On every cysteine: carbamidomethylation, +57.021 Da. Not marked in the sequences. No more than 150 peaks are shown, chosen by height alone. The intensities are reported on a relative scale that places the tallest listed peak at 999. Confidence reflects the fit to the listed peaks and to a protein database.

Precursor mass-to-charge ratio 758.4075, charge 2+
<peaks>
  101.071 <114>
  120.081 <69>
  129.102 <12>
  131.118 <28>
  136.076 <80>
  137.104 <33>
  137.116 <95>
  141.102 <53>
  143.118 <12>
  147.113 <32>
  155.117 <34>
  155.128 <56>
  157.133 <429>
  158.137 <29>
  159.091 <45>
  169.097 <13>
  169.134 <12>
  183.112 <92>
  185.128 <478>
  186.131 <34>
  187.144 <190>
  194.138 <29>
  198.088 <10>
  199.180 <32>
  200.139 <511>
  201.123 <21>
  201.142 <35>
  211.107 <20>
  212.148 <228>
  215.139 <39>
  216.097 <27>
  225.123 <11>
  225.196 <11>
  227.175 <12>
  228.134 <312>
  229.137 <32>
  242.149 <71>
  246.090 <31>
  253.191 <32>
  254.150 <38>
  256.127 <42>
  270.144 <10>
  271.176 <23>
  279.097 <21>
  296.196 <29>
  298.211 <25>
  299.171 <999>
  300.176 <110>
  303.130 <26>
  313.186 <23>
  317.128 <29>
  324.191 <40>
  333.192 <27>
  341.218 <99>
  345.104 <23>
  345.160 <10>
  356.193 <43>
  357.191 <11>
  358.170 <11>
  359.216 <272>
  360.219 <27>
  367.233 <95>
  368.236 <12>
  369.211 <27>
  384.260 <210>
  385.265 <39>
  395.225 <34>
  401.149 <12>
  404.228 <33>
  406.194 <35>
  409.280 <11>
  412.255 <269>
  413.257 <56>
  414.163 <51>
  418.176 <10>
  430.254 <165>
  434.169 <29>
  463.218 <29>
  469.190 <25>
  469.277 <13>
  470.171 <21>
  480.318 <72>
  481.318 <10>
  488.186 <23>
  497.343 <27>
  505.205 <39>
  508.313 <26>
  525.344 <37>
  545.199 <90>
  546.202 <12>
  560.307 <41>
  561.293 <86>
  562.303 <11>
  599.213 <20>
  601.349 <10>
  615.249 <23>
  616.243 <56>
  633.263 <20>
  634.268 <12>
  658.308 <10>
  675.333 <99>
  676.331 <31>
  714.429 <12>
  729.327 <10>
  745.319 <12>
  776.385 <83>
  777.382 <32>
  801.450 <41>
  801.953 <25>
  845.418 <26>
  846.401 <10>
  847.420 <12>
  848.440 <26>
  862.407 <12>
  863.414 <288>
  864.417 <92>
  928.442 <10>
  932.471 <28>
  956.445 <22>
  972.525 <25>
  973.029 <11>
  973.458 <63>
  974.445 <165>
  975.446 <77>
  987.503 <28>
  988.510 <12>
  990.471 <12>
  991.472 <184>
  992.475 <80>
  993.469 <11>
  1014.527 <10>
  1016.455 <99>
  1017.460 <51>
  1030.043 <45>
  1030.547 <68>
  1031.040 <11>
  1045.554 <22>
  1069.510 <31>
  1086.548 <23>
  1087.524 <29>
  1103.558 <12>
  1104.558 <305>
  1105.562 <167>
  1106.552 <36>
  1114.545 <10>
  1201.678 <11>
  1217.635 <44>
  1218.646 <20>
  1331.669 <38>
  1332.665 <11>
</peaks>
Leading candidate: ALNILQSTNMAFGK[Label:13C(6)15N(2)] - 99%
PTMs: a heavy SILAC label on K14 | Error: -0.1 ppm | Share of listed intensity explained: 72% | Bond coverage: 12 of 13 | Source protein: Replication factor C subunit 5 (RFC5, P40937) | Position in protein: 216-229 | Measured neutral mass: 1514.800 Da | Order taken from the database: A1-L2
Explained peaks:
* 101.071 = immonium Q
* 120.081 = immonium F
* 137.116 = y1-H2O
* 155.128 = y1
* 157.133 = a2
* 158.137 = a2 isotope
* 185.128 = b2
* 186.131 = b2 isotope
* 194.138 = y2-H2O
* 198.088 = int QS-H2O
* 199.180 = int IL-CO
* 200.139 = int LN-CO
* 201.142 = int LN-CO isotope
* 212.148 = y2
* 216.097 = int QS
* 227.175 = int IL
* 228.134 = int LN
* 229.137 = int LN isotope
* 242.149 = int LQ
* 246.090 = int NM
* 271.176 = a3
* 299.171 = b3
* 300.176 = b3 isotope
* 303.130 = int STN
* 317.128 = int NMA
* 341.218 = int LNI
* 359.216 = y3
* 360.219 = y3 isotope
* 384.260 = a4
* 385.265 = a4 isotope
* 395.225 = b4-NH3
* 412.255 = b4
* 413.257 = b4 isotope
* 418.176 = int TNMA
* 430.254 = y4
* 434.169 = int STNM
* 469.277 = int NILQ
* 497.343 = a5
* 508.313 = b5-NH3
* 525.344 = b5
* 561.293 = y5
* 658.308 = y6-NH3
* 675.333 = y6
* 676.331 = y6 isotope
* 776.385 = y7
* 777.382 = y7 isotope
* 863.414 = y8
* 864.417 = y8 isotope
* 973.458 = y9-H2O
* 974.445 = y9-NH3
* 975.446 = y9-NH3 isotope
* 991.472 = y9
* 992.475 = y9 isotope
* 1087.524 = y10-NH3
* 1104.558 = y10
* 1105.562 = y10 isotope
* 1217.635 = y11
* 1218.646 = y11 isotope

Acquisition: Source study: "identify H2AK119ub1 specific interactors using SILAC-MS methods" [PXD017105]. Taxon: Homo sapiens. SILAC-labelled 293T nuclear extract; pull-down with biotinylated H2A or H2AK119ub1 mononucleosomes on streptavidin beads; light and heavy eluates combined, in-gel digested; nano-LC-MS/MS on Easy nLC 1000 with Q Exactive. Conditions of this sample: strain: HEK293T; material: nuclear extract pull-down; extract: mononucleosome pull-down, in-gel digest; bait: H2AK119ub1 mononucleosome and unmodified H2A mononucleosome mixed. Digested with trypsin. These are HCD spectra acquired on Q Exactive.